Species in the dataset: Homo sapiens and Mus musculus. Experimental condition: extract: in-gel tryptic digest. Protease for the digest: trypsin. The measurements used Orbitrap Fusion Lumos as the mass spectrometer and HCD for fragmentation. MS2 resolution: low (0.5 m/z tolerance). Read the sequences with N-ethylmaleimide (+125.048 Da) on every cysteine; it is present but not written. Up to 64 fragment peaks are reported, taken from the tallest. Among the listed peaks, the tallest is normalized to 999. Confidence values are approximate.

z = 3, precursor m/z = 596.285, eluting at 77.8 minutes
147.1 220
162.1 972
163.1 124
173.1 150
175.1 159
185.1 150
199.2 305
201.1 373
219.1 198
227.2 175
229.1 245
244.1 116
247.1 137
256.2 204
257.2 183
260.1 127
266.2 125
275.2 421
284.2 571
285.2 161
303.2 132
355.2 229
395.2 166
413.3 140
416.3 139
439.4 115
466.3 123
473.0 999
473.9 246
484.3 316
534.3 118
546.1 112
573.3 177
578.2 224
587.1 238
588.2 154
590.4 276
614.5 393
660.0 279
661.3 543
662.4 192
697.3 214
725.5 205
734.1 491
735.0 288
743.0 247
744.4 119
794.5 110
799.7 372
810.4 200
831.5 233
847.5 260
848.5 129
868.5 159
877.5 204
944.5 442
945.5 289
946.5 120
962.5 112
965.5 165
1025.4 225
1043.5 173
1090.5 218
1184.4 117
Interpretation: [Acetyl]-FLQEHGSDSFLAEHK
Certainty: 80%
Fragment matches: a1 = 162.1; y2 = 284.2; a2 = 275.2; y11²⁺ = 614.5; y14²⁺ = 799.7; y4 = 484.3; p-H2O³⁺ = 590.4; y13²⁺ = 743.0; y7 = 831.5; y1 = 147.1; y10 = 1090.5; b5 = 697.3; b9 = 1043.5; y3-H2O = 395.2; y3 = 413.3; y7²⁺ = 416.3; b2 = 303.2; y2-H2O = 266.2; y4-H2O = 466.3; y6 = 744.4; y10²⁺ = 546.1